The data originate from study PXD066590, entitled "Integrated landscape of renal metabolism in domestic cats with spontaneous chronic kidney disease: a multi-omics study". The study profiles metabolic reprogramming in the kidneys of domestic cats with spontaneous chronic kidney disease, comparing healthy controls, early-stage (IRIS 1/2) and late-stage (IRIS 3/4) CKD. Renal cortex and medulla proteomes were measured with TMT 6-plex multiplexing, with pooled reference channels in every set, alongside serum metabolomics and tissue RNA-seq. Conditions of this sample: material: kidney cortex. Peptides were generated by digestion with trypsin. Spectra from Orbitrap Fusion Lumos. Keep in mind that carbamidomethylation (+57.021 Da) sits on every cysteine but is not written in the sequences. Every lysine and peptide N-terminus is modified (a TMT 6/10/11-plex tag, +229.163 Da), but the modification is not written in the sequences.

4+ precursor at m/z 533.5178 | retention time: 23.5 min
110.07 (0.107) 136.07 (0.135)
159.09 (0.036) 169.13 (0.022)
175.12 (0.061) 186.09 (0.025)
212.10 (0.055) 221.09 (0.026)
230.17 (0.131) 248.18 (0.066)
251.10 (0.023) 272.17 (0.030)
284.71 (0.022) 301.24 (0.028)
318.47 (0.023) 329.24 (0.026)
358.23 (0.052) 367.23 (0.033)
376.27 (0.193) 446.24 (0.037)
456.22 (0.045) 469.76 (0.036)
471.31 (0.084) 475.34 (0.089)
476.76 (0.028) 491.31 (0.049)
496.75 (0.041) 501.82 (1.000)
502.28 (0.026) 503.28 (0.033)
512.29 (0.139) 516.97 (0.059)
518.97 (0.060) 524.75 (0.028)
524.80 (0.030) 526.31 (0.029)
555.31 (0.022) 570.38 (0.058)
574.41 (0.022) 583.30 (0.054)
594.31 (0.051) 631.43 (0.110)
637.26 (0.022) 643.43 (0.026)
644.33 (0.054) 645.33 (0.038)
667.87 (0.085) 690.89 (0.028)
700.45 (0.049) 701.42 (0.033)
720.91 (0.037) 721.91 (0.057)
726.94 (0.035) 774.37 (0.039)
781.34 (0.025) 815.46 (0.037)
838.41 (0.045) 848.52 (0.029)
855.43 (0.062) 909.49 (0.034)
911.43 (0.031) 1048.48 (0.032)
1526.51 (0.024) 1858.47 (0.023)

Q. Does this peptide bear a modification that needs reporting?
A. None.

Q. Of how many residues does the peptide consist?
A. It contains 15 residues.

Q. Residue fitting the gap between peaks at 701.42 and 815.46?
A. Gap of 114.04 observed, consistent with residue mass 114.04 for asparagine (N).

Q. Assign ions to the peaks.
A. 175.12: y1 +R; 645.33: y5; 774.37: y6 +E; 911.43: y7 +H; 456.22: y7 2+; 1048.48: y8 +H; 524.75: y8 2+; 781.34: y12 2+; 358.23: b1 +Q; 471.31: b2 +L; 570.38: b3 +V; 701.42: b4 +M; 815.46: b5 +N; 476.76: b6 2+ +H; 512.29: y4-H2O; 110.07: imm. H; 230.17: whole tag

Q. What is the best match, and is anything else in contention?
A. QLVMNHMHHEDQQVR
Conf.: secure

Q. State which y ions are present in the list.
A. y1, y5, y6, y7, y8 and y12.

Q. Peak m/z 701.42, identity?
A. Peak m/z 701.42 -> b4: the first 4 residues (QLVM), charge 1+.

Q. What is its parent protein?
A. V-type proton ATPase subunit H (ATP6V1H, A0ABI7XEG8), residues 435 to 449.

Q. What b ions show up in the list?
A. b1, b2, b3, b4, b5 and b6.